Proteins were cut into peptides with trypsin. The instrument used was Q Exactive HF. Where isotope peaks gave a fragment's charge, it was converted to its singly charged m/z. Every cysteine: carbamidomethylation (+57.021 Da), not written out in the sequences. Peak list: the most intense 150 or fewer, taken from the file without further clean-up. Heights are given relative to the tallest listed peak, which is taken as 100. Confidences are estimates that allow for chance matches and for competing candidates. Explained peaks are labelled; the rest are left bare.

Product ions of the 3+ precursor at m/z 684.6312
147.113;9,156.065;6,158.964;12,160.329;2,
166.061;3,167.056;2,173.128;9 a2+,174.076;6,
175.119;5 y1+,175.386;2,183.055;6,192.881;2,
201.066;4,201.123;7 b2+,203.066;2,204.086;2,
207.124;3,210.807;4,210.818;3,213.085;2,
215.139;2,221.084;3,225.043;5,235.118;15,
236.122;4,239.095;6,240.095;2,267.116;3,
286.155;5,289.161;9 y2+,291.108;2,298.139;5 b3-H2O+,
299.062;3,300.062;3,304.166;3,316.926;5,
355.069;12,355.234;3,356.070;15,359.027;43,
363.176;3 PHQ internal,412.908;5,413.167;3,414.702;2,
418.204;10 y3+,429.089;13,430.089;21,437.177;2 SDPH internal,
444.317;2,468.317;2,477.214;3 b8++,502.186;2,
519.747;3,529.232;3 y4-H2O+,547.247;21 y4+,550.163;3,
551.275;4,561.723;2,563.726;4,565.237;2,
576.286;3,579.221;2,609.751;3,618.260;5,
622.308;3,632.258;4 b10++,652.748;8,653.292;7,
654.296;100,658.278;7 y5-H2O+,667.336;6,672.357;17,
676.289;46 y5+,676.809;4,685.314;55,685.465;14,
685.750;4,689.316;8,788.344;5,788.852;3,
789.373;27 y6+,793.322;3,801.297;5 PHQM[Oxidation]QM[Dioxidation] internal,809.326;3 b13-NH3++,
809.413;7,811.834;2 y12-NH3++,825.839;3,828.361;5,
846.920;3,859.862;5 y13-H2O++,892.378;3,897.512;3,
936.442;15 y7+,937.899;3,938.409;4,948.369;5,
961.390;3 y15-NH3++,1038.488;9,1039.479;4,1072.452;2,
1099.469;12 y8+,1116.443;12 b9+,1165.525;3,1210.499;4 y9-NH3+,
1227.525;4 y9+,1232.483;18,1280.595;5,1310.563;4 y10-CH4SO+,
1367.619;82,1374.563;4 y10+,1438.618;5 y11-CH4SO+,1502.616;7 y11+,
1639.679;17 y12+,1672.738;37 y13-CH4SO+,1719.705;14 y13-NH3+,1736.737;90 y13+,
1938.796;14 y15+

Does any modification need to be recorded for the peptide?
Yes. To be listed: oxidation on M7 and dioxidation on M9.

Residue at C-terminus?
Arginine, symbol R.

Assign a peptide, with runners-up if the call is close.
ISDPHQM[Oxidation]QM[Dioxidation]FLEEENR
Confidence in the match: good

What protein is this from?
Archaeal thermosome (ths5, A0A060HJE7), residues 264 to 279.

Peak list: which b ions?
b2, b8, b9 and b10.